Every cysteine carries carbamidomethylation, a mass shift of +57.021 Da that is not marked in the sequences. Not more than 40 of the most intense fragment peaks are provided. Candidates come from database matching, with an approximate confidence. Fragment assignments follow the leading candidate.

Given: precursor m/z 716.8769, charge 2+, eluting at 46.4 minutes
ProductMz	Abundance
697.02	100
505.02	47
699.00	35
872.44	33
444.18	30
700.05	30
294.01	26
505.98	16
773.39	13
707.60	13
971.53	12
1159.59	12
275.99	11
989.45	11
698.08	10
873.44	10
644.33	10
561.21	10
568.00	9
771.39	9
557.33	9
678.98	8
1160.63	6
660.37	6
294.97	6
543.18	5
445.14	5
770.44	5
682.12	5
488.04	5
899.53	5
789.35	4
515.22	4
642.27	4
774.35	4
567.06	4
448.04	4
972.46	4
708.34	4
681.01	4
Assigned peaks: 444.18 (y4) | 543.18 (b5-H2O) | 557.33 (y5) | 561.21 (b5) | 642.27 (b6-H2O) | 644.33 (y6) | 707.60 (p-H2O(2+)) | 771.39 (b7-H2O) | 773.39 (y7) | 774.35 (y7 isotope) | 789.35 (b7) | 872.44 (y8) | 873.44 (y8 isotope) | 971.53 (y9) | 989.45 (b9) | 1159.59 (y11) | 1160.63 (y11 isotope)
Top candidate: ICSTVVESLPTAR, probability 99%
Mods: only the fixed ones | Molecular formula: C60H105N17O21S | Monoisotopic mass: 1431.7392 Da | Precursor error: +0.1 ppm | Matched intensity: 36% | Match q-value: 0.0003 | Order not shown by the fragments: I1-C2, S3-T4, P10-R13

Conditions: Digestion protease: trypsin. Fragmentation | CID. MS2 resolution: low (0.5 m/z tolerance).